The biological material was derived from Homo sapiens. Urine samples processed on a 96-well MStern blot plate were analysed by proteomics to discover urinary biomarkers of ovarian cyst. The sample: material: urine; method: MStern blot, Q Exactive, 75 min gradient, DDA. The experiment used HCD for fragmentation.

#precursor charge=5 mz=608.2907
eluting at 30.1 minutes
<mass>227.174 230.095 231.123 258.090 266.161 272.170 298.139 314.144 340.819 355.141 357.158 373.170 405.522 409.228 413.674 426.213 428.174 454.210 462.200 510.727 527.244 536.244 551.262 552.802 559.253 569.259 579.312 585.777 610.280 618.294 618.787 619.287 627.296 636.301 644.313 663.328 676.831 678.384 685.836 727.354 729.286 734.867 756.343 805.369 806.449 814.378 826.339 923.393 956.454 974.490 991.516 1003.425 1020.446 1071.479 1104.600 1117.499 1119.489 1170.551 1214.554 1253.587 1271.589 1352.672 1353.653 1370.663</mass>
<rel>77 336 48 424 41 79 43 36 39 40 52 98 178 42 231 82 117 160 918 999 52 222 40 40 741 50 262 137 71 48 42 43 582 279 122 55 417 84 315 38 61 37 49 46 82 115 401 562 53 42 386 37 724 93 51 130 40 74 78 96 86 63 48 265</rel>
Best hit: KHYTNPSQDVTVPC[+57.0215]PVPPPPPC[+57.0215]C[+57.0215]HPR (0.99)
Modified residues: carbamidomethylation on C14, carbamidomethylation on C22 and carbamidomethylation on C23; Chemical formula: C132H201N39O38S3; Theoretical neutral mass: 3036.4157 Da; Precursor error: +0.5 ppm; Bonds covered: 17 of 25
Fragment matches: internal PC[+57.0215]-CO at 230.095; internal PC[+57.0215] at 258.090; b2 at 266.161; y2 at 272.170; b5-NH3++ at 314.144; y8+++ at 340.819; internal PC[+57.0215]P at 355.141; internal VPC[+57.0215] at 357.158; y9+++ at 373.170; y10+++ at 405.522; y3 at 409.228; y6++ at 413.674; internal PSQD at 428.174; internal VPC[+57.0215]P at 454.210; y7++ at 462.200; y8++ at 510.727; internal PSQDV at 527.244; b9++ at 536.244; internal PC[+57.0215]PVP at 551.262; y9++ at 559.253; y4 at 569.259; b10++ at 585.777; b11++ at 636.301; b5 at 644.313; b12-H2O++ at 676.831; b12++ at 685.836; y5 at 729.286; b14-H2O++ at 805.369; b14++ at 814.378; y6 at 826.339; y7 at 923.393; b8 at 956.454; y8-NH3 at 1003.425; y8 at 1020.446; b9 at 1071.479; y9 at 1117.499; b10 at 1170.551; y10 at 1214.554; b11-H2O at 1253.587; b11 at 1271.589; b12 at 1370.663